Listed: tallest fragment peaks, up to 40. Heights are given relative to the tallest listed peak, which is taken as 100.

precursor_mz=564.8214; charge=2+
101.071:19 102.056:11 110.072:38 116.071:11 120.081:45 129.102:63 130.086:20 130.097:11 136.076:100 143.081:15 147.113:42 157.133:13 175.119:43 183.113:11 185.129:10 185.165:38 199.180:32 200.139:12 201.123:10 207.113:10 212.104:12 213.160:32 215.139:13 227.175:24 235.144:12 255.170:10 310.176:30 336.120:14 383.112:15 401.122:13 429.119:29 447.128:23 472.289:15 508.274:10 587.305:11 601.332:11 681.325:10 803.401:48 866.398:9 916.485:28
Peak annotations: 175.119 [y1 +R] | 803.401 [y7] | 916.485 [y8 +I] | 213.160 [b2 +VL] | 185.165 [a2] | 101.071 [immonium Q]
Candidate peptides: {"VLIGTQDVQR": "fairly high"}
Modified residues: none; Elemental formula: C48H85N15O16; Intensity explained: 23%; Protein's organism: Drosophila melanogaster; Order not fixed by the main ion series: V1-L2, G4-Q9

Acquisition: The biological material was derived from Drosophila melanogaster. Proteolysis: trypsin. Measured on Q Exactive (HCD).